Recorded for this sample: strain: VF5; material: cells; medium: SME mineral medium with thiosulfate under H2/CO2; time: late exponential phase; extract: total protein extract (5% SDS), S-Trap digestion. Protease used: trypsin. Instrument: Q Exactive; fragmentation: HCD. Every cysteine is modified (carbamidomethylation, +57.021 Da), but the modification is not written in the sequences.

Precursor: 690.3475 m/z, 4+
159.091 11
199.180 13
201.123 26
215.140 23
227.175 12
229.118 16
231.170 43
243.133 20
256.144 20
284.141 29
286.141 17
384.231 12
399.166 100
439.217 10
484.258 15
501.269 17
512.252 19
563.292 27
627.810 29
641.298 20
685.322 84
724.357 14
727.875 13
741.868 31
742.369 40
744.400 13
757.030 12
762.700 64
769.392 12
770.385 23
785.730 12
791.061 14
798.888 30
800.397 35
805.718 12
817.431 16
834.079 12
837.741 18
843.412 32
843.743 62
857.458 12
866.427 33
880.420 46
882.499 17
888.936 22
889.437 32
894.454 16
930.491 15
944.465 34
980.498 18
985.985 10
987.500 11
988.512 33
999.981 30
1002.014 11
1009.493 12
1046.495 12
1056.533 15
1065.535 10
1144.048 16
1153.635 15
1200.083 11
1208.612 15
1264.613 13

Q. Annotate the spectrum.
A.
ion	m/z
y2 +IV	231.170
b5	501.269
b8 +VSG	744.400
b9 +L	857.458
b10 +M	988.512
b11(2+) +H	563.292
b12(2+) +E	627.810
b13(2+) +D	685.322
b14(2+) +I	741.868
b15(2+) +G	770.385
b16(2+) +G	798.888
b17(2+) +Y	880.420
b18(2+) +K	944.465
b20(3+) +PW	724.357
b21(3+) +D	762.700
b22(2+) +I	1200.083
b22(3+)	800.397
b23(2+) +E	1264.613
b23(3+)	843.412
internal TV	201.123
internal IE-CO	215.140
internal DI	229.118
internal IE	243.133
internal PW-CO	256.144
internal PW	284.141
internal DIG	286.141
internal PWD	399.166
internal PWDI	512.252
imm(W)	159.091
b14(2+) M+1	742.369
b23(3+) M+1	843.743

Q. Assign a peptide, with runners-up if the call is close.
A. KGTVDVSGLMHEDIGGYKPWDIEIV, 99%

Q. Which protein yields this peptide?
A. Myo-inositol-1-phosphate synthase GAPDH-like domain-containing protein (aq_1763, O67641), residues 25 to 49.